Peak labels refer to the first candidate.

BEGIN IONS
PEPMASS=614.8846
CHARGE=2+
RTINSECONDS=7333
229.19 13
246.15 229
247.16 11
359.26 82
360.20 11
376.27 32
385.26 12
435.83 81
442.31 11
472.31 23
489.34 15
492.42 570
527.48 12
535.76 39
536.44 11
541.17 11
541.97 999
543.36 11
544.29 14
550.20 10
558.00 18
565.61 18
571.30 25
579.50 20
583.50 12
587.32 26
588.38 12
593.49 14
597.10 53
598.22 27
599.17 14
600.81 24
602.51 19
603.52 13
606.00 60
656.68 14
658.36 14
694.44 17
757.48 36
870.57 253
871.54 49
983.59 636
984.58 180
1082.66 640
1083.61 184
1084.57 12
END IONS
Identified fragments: y2 +VQ = 246.15; y3 +I = 359.26; y4 +I = 472.31; b3 +[TMT6plex]-LVE = 571.30; b4 +W = 757.48; b5 +I = 870.57; b6 +I = 983.59; b7 +V = 1082.66; precursor-H2O^2 = 606.00; y3 iso1 = 360.20; b5 iso1 = 871.54; b6 iso1 = 984.58; b7 iso1 = 1083.61
Ranked matches:
1) [TMT6plex]-LVEWIIVQ 99%
Mods: a TMT 6/10/11-plex tag on the N-terminus
Mass error: +9.5 ppm
Explained intensity: 52%
Protein's organism: Homo sapiens
Order not shown by the fragments: L1-E3

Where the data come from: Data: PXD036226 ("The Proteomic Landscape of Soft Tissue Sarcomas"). Sample: Homo sapiens. Proteomic profiling of formalin-fixed paraffin-embedded tumour specimens from 321 soft tissue sarcoma patients across 11 histological subtypes, to find molecular subgroups and prognostic signatures. Samples were multiplexed with TMT 11-plex alongside a pooled reference channel and fractionated, so each run holds a mix of patients. Sample conditions: material: formalin-fixed paraffin-embedded tumour tissue; clinical group: soft tissue sarcoma; mixed: 10 sarcoma patient samples plus pooled reference; fraction: high-pH fraction 04. Digestion: trypsin. The peptide ions were fragmented by CID; the mass spectrometer was Orbitrap Fusion Lumos. Fragment masses are of low resolution, good to about 0.5 m/z.